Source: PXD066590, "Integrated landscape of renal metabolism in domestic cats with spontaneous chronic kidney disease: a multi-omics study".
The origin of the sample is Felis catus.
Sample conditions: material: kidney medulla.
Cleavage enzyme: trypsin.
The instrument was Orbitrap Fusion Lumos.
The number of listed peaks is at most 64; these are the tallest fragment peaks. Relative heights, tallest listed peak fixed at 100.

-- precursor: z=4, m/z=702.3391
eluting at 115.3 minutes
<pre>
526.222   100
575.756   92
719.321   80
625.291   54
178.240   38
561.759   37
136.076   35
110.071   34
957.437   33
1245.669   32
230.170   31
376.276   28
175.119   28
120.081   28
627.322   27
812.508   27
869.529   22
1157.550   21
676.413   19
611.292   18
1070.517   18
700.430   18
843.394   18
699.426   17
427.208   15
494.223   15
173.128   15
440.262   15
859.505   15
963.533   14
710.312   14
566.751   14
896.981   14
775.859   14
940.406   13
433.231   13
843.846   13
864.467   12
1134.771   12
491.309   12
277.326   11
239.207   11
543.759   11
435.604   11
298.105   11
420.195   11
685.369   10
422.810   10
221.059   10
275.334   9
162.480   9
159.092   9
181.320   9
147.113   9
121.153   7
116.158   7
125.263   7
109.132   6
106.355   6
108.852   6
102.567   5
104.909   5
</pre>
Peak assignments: 175.119 y1 | 427.208 y3 | 627.322 y5 | 843.394 y7 | 957.437 y8 | 1070.517 y9 | 1157.550 y10 | 526.222 b7^2 | 575.756 b8^2 | 625.291 b9^2 | 719.321 b11^2 | 775.859 b12^2 | 940.406 y8-NH3 | 566.751 b8-H2O^2 | 710.312 b11-H2O^2 | 110.071 imm H | 136.076 imm Y | 230.170 cleaved tag
Sequences that fit: {"(+229.16)-YM(+15.99)N(+0.98)GHSDVVMGLVSLNSESLHDR": "90%"}
Theoretical neutral mass: 2805.3265 Da | Bond coverage: 12 of 22 | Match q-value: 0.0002 | Measured neutral mass: 2805.327 Da | Stretches of unproven order: Y1-D7, M10-G11, S17-E18, S19-L20, H21-D22